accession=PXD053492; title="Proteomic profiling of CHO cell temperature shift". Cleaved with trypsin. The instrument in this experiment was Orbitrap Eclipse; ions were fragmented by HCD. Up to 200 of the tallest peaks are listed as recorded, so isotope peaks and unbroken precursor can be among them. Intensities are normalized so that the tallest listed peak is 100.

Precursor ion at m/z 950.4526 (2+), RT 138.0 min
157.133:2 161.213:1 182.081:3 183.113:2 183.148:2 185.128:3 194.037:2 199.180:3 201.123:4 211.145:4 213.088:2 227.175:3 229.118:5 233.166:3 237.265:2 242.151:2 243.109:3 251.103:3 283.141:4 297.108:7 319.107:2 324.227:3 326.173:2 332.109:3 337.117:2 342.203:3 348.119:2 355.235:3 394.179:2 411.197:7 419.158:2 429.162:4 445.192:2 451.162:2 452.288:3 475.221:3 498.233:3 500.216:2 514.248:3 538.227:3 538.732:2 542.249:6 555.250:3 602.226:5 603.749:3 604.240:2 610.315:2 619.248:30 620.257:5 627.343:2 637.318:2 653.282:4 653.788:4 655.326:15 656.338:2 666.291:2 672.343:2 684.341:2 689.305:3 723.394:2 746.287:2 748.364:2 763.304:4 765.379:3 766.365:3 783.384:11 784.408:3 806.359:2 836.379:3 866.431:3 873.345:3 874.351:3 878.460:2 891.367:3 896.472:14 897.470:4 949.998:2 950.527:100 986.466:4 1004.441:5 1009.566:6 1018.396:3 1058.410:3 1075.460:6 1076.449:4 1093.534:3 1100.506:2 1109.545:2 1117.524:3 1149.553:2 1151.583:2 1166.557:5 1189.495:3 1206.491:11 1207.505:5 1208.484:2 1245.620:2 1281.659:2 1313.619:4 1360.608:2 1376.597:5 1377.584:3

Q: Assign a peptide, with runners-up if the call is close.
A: TDDPLLQLLQGSPANQSC
Confidence in the match: 0.99

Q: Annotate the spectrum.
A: 337.117 is y3, 451.162 is y4, 619.248 is y6, 763.304 is y8, 891.367 is y9, 1004.441 is y10, 1117.524 is y11, 332.109 is b3, 429.162 is b4, 542.249 is b5, 655.326 is b6, 783.384 is b7, 896.472 is b8, 1009.566 is b9, 1281.659 is b12, 319.107 is y3-H2O, 602.226 is y6-NH3, 746.287 is y8-NH3, 873.345 is y9-H2O, 1100.506 is y11-NH3, 637.318 is b6-H2O, 765.379 is b7-H2O, 766.365 is b7-NH3, 878.460 is b8-H2O, 514.248 is a5, 283.141 is int PAN, 324.227 is int PLL, 326.173 is int DPL, 355.235 is int LLQ, 411.197 is int PANQ, 452.288 is int PLLQ, 498.233 is int PANQS, 874.351 is y9-H2O M+1, 897.470 is b8 M+1

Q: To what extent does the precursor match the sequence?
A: Theoretical m/z = 950.4595, thus error = -7.2 ppm.

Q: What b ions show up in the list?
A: b3, b4, b5, b6, b7, b8, b9 and b12.